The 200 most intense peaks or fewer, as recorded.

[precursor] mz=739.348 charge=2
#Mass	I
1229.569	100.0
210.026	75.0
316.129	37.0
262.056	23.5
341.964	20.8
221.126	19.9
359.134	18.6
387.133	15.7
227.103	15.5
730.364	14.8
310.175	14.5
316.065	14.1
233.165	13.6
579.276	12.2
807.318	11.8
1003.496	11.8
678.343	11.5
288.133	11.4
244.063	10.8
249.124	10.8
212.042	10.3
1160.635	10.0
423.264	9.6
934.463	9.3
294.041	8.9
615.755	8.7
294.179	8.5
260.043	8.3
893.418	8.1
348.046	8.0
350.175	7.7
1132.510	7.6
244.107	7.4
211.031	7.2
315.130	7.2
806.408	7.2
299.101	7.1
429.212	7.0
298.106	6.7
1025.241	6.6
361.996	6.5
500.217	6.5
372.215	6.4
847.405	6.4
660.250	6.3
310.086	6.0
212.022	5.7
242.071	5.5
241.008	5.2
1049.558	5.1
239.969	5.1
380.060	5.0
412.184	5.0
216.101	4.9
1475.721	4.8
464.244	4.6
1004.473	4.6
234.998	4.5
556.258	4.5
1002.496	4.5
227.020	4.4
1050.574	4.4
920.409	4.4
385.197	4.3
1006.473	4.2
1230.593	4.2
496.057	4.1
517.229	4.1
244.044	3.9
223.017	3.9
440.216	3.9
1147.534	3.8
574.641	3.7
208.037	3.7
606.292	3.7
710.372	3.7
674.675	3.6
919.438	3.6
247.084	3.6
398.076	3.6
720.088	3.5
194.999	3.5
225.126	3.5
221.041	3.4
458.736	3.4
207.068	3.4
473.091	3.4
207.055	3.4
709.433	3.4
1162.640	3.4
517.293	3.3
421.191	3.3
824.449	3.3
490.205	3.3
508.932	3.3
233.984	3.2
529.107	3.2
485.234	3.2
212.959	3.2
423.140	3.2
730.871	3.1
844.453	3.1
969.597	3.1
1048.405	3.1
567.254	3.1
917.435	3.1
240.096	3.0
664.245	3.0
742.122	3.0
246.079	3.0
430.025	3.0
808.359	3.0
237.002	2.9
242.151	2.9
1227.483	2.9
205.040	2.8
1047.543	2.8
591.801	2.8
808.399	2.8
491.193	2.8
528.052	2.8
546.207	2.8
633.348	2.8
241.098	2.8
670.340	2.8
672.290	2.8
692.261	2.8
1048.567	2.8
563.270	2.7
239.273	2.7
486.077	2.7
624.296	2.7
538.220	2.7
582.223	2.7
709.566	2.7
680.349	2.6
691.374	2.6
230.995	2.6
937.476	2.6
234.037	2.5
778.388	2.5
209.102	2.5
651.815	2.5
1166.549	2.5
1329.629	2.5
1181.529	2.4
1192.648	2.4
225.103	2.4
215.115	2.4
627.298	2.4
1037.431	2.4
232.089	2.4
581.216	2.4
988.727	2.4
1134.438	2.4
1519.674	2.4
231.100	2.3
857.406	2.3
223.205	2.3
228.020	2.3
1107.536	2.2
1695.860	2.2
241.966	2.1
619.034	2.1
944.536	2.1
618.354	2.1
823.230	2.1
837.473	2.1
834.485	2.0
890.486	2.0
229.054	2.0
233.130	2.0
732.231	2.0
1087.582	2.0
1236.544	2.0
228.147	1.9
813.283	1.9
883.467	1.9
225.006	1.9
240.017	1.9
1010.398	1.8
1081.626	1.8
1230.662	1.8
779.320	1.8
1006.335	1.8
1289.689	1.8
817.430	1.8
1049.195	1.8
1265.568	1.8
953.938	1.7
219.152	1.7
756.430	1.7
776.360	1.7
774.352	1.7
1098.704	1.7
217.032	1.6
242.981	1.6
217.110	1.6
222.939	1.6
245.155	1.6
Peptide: FTPEC(cam)LC(cam)FIYK (prob. 0.95)
Mods: carbamidomethylation on C5 and carbamidomethylation on C7
Monoisotopic mass: 1476.6781 Da
Share of listed intensity explained: 20%
Measured neutral mass: 1476.681 Da
Order taken from the database: F1-T2, E4-L6, C7-F8, Y10-K11
Fragment ions:
m/z 221.13: a2
m/z 249.12: b2
m/z 310.18: y2
m/z 387.13: PEC(cam) internal
m/z 421.19: LC(cam)F internal
m/z 423.26: y3
m/z 500.22: PEC(cam)L internal
m/z 606.29: y9-H2O++
m/z 660.25: PEC(cam)LC(cam) internal
m/z 730.36: y5
m/z 807.32: PEC(cam)LC(cam)F internal
m/z 1037.43: b8-H2O
m/z 1132.51: y8
m/z 1229.57: y9

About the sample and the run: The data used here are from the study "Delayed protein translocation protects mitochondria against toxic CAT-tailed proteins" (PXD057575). Species sampled: Saccharomyces cerevisiae. Sample conditions: material: cells; treatment: GFP-Trap pull-down of NS-mtGFP; medium: SLac-Ura with 0.5% galactose; time: 20 h growth; extract: on-bead tryptic digest. Enzyme: trypsin. Mass spectrometer used: impact II. Fragment m/z values are singly charged equivalents where a charge could be assigned, and as recorded otherwise.